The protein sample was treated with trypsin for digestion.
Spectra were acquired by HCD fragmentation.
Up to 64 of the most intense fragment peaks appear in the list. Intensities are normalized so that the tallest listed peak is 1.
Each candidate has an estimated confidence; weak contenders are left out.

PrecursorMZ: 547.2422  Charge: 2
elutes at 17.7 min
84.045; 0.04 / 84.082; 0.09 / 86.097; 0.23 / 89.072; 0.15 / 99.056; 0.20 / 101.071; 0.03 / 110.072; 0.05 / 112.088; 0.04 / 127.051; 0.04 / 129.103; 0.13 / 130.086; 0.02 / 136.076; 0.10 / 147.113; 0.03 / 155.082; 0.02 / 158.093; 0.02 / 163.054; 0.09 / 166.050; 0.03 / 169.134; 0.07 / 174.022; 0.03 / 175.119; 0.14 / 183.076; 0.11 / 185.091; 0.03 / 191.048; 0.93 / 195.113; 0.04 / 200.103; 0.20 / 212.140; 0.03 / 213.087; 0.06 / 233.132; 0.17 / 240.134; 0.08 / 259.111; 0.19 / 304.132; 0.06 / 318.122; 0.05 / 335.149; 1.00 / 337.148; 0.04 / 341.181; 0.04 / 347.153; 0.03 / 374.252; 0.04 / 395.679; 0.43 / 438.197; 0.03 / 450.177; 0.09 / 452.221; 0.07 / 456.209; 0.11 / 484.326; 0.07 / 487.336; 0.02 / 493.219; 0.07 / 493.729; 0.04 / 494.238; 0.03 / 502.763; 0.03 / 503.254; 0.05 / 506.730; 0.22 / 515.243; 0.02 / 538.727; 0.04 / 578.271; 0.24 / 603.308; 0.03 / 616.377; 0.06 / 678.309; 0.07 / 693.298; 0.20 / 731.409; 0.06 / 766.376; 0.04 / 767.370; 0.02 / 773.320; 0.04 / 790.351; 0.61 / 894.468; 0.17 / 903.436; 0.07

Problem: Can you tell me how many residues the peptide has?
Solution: Residues: 8.

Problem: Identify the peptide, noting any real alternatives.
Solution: {"(+43.01)-M(+15.99)LPDKDC(+57.02)R": 0.99}

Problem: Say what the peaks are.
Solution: [(84.08, "immonium K-NH3"), (86.10, "immonium L/I"), (112.09, "immonium R-NH3"), (158.09, "y1-NH3"), (163.05, "a1"), (175.12, "y1"), (185.09, "int. PD-CO"), (191.05, "b1"), (213.09, "int. PD"), (240.13, "b2-CH4SO"), (304.13, "b2"), (318.12, "y2-NH3"), (335.15, "y2"), (341.18, "int. PDK"), (347.15, "y5^2+"), (395.68, "y6^2+"), (450.18, "y3"), (452.22, "y7^2+"), (456.21, "int. PDKD"), (515.24, "p-CH4SO^2+"), (538.73, "p-NH3^2+"), (578.27, "y4"), (693.30, "y5"), (773.32, "y6-NH3"), (790.35, "y6"), (903.44, "y7")]

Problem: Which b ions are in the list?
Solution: b1 and b2.

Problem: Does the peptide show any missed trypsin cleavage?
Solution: Missed after K5; count 1.

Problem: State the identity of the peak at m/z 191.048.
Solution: Identity of m/z 191.048: b1 - the first residue (M), charge 1+.

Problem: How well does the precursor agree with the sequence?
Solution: Theory gives m/z 547.2419; the error is then +0.6 ppm.